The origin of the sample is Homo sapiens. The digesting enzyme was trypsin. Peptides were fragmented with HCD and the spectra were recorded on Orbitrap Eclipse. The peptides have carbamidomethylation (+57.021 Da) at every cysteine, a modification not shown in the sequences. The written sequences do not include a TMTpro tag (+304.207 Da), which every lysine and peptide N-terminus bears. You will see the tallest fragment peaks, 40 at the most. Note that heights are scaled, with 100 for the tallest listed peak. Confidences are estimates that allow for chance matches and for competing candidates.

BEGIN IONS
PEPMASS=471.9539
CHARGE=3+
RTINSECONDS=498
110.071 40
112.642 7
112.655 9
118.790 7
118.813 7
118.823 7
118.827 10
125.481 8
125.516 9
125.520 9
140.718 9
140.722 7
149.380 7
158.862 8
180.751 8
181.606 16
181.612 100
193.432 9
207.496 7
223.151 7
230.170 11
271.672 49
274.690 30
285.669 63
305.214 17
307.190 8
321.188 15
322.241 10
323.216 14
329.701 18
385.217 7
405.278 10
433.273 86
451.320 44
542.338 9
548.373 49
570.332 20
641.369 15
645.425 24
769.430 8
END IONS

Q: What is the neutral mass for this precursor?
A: Evaluating 3 × (m/z − 1.00728) gives 1412.840 Da.

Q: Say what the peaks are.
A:
y1+: 451.320
y2+: 548.373
y2++: 274.690
y3+: 645.425
y3++: 323.216
b1+: 433.273
b2+: 570.332
b2++: 285.669
b3+: 641.369
b3++: 321.188
b4+: 769.430
b4++: 385.217
a1+: 405.278
a2+: 542.338
imm(H): 110.071
whole tag: 305.214

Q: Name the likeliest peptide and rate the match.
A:
- QHAQPPK (confident, 98%)